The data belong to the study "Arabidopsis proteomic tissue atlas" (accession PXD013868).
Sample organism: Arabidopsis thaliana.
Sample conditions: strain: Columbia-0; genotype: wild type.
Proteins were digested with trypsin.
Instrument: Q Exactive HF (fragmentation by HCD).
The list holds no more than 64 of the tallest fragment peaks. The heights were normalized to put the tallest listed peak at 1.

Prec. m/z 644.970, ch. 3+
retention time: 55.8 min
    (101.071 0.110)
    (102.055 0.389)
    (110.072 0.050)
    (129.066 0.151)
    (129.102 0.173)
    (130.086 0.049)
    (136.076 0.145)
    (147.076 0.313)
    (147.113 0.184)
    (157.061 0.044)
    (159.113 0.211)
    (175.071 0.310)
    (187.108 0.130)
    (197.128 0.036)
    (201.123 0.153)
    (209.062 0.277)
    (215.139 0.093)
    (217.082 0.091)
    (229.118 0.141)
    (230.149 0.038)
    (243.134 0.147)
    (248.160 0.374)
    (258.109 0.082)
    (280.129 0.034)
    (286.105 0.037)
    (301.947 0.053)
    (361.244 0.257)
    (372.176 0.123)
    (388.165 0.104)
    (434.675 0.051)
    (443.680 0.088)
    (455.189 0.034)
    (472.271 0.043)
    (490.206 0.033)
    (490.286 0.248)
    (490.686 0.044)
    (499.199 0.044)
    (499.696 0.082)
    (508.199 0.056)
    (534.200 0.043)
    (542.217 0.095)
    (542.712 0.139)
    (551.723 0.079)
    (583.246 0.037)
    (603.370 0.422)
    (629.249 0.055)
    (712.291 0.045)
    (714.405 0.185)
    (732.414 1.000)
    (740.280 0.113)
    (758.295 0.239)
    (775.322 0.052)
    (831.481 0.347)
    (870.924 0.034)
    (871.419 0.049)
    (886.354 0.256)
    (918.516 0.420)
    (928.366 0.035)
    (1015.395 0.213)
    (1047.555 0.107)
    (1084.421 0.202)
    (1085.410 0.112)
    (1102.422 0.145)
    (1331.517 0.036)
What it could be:
* SSETHSEQESVEIEITK | confident, 99%
Modifications: none
Theoretical neutral mass: 1931.8960 Da
Order taken from the database: E3-H5
Fragment assignments:
    (101.071 0.110) "immonium Q"
    (102.055 0.389) "immonium E"
    (110.072 0.050) "immonium H"
    (129.066 0.151) "?"
    (129.102 0.173) "y1-H2O"
    (130.086 0.049) "y1-NH3"
    (136.076 0.145) "?"
    (147.076 0.313) "a2"
    (147.113 0.184) "y1"
    (157.061 0.044) "b2-H2O"
    (159.113 0.211) "int. SV-CO"
    (175.071 0.310) "b2"
    (187.108 0.130) "int. SV"
    (197.128 0.036) "int. IT-H2O"
    (201.123 0.153) "int. VE-CO"
    (209.062 0.277) "?"
    (215.139 0.093) "int. IT"
    (217.082 0.091) "int. SE"
    (229.118 0.141) "int. VE"
    (230.149 0.038) "y2-H2O"
    (243.134 0.147) "int. EI"
    (248.160 0.374) "y2"
    (258.109 0.082) "int. EQ"
    (280.129 0.034) "?"
    (286.105 0.037) "b3-H2O"
    (301.947 0.053) "?"
    (361.244 0.257) "y3"
    (372.176 0.123) "int. EIE"
    (388.165 0.104) "?"
    (434.675 0.051) "b8-H2O(2+)"
    (443.680 0.088) "b8(2+)"
    (455.189 0.034) "int. SETH"
    (472.271 0.043) "?"
    (490.206 0.033) "?"
    (490.286 0.248) "y4"
    (490.686 0.044) "?"
    (499.199 0.044) "b9-H2O(2+)"
    (499.696 0.082) "?"
    (508.199 0.056) "b9(2+)"
    (534.200 0.043) "?"
    (542.217 0.095) "b5"
    (542.712 0.139) "b10-H2O(2+)"
    (551.723 0.079) "b10(2+)"
    (583.246 0.037) "?"
    (603.370 0.422) "y5"
    (629.249 0.055) "b6"
    (712.291 0.045) "?"
    (714.405 0.185) "y6-H2O"
    (732.414 1.000) "y6"
    (740.280 0.113) "b7-H2O"
    (758.295 0.239) "b7"
    (775.322 0.052) "?"
    (831.481 0.347) "y7"
    (870.924 0.034) "y15-H2O(2+)"
    (871.419 0.049) "y15-H2O(2+) iso1"
    (886.354 0.256) "b8"
    (918.516 0.420) "y8"
    (928.366 0.035) "?"
    (1015.395 0.213) "b9"
    (1047.555 0.107) "y9"
    (1084.421 0.202) "b10-H2O"
    (1085.410 0.112) "b10-NH3"
    (1102.422 0.145) "b10"
    (1331.517 0.036) "?"